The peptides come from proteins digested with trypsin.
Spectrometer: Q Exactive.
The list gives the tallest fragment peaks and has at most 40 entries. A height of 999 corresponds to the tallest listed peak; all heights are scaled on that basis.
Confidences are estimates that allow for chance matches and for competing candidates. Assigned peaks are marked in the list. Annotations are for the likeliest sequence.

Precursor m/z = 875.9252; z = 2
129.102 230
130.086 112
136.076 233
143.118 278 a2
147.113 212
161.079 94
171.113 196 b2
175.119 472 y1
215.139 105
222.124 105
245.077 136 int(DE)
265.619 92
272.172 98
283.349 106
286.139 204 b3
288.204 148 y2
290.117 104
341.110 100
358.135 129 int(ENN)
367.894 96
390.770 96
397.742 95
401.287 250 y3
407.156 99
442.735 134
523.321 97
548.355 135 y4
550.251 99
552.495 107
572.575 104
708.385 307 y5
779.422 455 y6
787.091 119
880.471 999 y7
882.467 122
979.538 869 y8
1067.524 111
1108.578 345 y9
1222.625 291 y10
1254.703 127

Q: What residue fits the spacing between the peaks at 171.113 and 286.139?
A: The gap comes to 115.026. The residue that fits is aspartate (D), residue mass 115.027.

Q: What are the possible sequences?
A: AVDENNEVTAC[+57.0215]FLIR 99%

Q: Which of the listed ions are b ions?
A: b2 and b3.

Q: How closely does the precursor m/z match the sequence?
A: m/z (calc) = 875.9251; error = +0.1 ppm.

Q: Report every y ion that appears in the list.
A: y1, y2, y3, y4, y5, y6, y7, y8, y9 and y10.

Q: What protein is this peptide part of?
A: Ankyrin repeat and FYVE domain containing 1 (ankfy1, A0A8C4E7S8), residues 727 to 741.